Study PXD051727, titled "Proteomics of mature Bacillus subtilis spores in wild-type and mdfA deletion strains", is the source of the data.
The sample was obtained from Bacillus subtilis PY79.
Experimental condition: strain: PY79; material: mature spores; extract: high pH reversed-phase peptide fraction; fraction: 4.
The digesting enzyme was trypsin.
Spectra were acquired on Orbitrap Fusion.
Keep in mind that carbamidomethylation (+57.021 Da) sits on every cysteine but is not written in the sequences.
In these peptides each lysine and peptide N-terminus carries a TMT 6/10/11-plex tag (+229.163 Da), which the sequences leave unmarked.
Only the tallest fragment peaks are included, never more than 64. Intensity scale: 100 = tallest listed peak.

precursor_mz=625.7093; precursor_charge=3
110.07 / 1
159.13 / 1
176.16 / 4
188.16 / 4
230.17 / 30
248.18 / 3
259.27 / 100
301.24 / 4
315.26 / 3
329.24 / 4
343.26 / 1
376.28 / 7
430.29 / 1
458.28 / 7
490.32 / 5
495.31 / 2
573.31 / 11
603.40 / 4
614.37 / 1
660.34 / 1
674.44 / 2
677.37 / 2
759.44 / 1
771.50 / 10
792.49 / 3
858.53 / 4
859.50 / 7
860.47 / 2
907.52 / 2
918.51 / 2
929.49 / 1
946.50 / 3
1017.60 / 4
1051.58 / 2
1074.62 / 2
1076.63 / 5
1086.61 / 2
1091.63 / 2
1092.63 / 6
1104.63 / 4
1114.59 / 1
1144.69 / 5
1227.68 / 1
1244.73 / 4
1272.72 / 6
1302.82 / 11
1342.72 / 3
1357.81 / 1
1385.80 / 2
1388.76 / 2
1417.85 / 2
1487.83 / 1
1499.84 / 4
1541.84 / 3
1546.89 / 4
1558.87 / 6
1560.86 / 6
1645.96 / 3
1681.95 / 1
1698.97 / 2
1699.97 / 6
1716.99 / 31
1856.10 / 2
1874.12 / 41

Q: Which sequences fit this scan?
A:
1) VEN[+0.9840]SKSPALNK 0.99

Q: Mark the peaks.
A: 230.17: intact tag | 573.31: b3 | 1302.82: y8 | 771.50: y5 | 376.28: y1 | 458.28: b2 | 1272.72: b8 | 1076.63: a6 | 490.32: y2 | 1104.63: b6 | 1244.73: a8 | 858.53: y6 | 1546.89: y10 | 603.40: y3 | 301.24: a1 | 329.24: b1 | 1017.60: b5 | 1385.80: b9 | 1417.85: y9 | 674.44: y4 | 1357.81: a9 | 660.34: b4 | 430.29: a2

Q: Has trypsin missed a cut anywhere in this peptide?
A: The missed-cleavage count is 1, with no cut after K5.